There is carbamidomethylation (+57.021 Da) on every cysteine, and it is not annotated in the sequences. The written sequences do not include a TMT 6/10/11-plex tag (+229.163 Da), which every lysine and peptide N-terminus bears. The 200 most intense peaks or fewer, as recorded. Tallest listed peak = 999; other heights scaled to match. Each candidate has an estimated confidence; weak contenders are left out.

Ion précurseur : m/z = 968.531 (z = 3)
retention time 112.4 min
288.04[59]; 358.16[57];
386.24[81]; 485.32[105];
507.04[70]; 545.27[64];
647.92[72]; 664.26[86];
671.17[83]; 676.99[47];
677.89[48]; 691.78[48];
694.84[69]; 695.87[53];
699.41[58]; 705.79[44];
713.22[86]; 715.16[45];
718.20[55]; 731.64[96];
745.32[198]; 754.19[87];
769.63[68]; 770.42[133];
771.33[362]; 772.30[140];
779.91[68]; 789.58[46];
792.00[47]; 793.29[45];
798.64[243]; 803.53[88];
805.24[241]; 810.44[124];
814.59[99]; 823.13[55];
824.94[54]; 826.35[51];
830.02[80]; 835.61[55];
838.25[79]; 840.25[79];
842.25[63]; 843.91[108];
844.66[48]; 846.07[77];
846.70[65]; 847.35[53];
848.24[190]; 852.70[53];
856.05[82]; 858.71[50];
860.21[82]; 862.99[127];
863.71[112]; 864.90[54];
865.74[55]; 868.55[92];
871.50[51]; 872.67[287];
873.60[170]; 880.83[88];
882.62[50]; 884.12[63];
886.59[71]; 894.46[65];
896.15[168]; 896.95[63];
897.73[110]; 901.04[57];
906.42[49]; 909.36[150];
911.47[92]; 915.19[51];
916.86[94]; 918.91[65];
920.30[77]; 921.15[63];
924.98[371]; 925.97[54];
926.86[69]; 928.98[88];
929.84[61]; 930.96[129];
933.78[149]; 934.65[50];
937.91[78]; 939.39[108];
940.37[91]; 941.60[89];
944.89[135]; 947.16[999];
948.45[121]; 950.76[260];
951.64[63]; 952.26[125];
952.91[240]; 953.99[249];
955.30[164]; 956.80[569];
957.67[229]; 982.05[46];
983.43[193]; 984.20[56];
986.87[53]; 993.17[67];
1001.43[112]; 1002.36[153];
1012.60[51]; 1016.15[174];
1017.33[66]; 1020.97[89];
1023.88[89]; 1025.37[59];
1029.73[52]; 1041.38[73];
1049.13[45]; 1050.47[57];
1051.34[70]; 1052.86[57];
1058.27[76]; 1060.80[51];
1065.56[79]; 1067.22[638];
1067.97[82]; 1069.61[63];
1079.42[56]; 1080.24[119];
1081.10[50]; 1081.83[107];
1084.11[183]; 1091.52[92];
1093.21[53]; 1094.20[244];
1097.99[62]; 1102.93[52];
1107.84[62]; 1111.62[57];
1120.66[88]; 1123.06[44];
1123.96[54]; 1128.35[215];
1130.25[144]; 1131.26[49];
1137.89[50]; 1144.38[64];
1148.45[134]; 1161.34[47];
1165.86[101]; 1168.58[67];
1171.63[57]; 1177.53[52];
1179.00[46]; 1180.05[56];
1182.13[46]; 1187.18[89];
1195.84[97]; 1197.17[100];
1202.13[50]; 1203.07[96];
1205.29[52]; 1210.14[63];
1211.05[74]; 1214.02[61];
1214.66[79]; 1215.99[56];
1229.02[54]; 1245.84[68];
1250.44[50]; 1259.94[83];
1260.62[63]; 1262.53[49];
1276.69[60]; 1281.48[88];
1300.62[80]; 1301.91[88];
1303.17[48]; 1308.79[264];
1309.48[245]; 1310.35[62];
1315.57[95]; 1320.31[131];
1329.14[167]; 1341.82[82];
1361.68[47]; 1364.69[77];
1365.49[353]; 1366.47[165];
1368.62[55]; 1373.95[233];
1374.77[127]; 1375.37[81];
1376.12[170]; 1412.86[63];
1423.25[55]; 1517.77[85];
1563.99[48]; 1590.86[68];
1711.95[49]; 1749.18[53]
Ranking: {"GVVMETFGSGNGPTKPDLLQELR": "probable"}
PTMs: only the fixed ones | Elemental formula: C122[13C]8H213N31[15N]2O39S | Explained intensity: 20% | Bond coverage: 8 of 22 | From protein: 60 kDa lysophospholipase (Aspg, A0JNU3) | Residues: 262-284 | Protein's organism: Mus musculus | Neutral mass: 2902.571 Da
Fragment matches: y2 at 288.04, a2 at 358.16, b2 or y6++ at 386.24, b3 at 485.32, y4 at 545.27, b5 at 745.32, y6 at 771.33, y6 M+1 at 772.30, y12++ at 798.64, y16-H2O++ at 947.16, y8 at 983.43, b8 at 1050.47, b17++ at 1067.22, y18++ at 1080.24, b19++ at 1180.05, y20++ at 1210.14, b21++ at 1308.79, b12 or b22++ at 1365.49

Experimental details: The biological source of the sample is Mus musculus. Proteolytic enzyme: trypsin. For these measurements the instrument was Orbitrap Fusion Lumos and fragmentation was done by CID. MS2 resolution: low (0.5 m/z tolerance).